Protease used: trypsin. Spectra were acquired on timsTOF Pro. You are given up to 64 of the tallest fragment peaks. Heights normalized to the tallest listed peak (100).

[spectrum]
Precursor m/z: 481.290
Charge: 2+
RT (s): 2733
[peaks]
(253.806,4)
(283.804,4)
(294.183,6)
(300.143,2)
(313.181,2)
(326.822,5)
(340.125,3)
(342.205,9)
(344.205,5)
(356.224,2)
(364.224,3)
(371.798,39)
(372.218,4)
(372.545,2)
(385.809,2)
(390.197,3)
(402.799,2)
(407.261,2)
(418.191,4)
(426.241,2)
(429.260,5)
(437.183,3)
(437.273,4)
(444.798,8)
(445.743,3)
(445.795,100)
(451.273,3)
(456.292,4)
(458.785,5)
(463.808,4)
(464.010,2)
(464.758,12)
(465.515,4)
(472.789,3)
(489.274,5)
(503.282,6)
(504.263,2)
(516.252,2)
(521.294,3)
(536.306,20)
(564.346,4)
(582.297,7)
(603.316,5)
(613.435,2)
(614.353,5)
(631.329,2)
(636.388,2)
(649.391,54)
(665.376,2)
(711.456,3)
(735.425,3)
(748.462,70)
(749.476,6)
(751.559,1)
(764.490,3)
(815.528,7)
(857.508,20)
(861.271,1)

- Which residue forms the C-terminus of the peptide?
  K, that is, lysine.

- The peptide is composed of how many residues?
  8 residues in total.

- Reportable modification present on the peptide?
  The answer is no.

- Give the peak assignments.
  294.183 -> y2, 407.261 -> y3, 536.306 -> y4, 649.391 -> y5, 748.462 -> y6, 313.181 -> b3, 503.282 -> int. LELF

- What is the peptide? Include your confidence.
  NVVLELFK
Probability correct: 0.99

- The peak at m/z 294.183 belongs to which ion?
  Peak at m/z 294.183, assigned y2: the last 2 residues (FK), charge 1+.

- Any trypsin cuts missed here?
  None.